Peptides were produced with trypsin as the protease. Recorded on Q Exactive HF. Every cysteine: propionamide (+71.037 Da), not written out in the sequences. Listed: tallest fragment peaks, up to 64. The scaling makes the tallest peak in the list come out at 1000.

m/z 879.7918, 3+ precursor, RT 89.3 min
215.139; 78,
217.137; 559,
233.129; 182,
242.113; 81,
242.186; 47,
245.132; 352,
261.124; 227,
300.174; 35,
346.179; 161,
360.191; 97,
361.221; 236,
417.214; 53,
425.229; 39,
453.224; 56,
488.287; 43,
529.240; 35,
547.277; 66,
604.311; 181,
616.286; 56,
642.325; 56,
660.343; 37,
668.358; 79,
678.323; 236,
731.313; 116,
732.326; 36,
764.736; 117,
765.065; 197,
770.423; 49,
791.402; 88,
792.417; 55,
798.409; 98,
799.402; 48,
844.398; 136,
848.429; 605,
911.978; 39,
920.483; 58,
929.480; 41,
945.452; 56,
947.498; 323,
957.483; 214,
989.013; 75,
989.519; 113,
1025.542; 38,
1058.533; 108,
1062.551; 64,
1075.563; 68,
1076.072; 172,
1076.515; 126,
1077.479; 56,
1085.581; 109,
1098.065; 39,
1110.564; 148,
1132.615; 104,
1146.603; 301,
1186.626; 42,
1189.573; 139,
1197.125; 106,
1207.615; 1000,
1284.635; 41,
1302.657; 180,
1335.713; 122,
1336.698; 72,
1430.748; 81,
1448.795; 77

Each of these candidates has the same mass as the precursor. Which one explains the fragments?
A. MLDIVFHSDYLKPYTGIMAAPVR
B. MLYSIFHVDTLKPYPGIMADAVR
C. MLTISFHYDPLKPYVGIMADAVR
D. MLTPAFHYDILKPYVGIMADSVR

The answer is D, MLTPAFHYDILKPYVGIMADSVR. A count of matched b and y ions gives 2 for A, 3 for B, 4 for C and 23 for D.

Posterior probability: 0.99
Peak labels: 215.139 -> internal-LT | 217.137 -> a2+ | 233.129 -> internal-PY-CO | 242.186 -> internal-LK | 245.132 -> b2+ | 261.124 -> internal-PY | 346.179 -> b3+ | 360.191 -> internal-PYV | 361.221 -> y3+ | 417.214 -> internal-TPAF | 453.224 -> internal-PAFH | 488.287 -> internal-KPYV | 529.240 -> internal-HYDI | 547.277 -> y5+ | 604.311 -> y11++ | 616.286 -> internal-PAFHY | 668.358 -> y12++ | 678.323 -> y6+ | 731.313 -> internal-PAFHYD | 764.736 -> y20+++ | 765.065 -> y20+++ iso1 | 791.402 -> y7+ | 848.429 -> y8+ | 911.978 -> y16-NH3++ | 920.483 -> y16++ | 929.480 -> y9-H2O+ | 947.498 -> y9+ | 989.013 -> y17++ | 989.519 -> y17++ iso1 | 1062.551 -> y18++ | 1098.065 -> y19++ | 1110.564 -> y10+ | 1146.603 -> y20++ | 1189.573 -> b10+ | 1197.125 -> y21++ | 1207.615 -> y11+ | 1284.635 -> b11-H2O+ | 1302.657 -> b11+ | 1335.713 -> y12+ | 1430.748 -> b12+ | 1448.795 -> y13+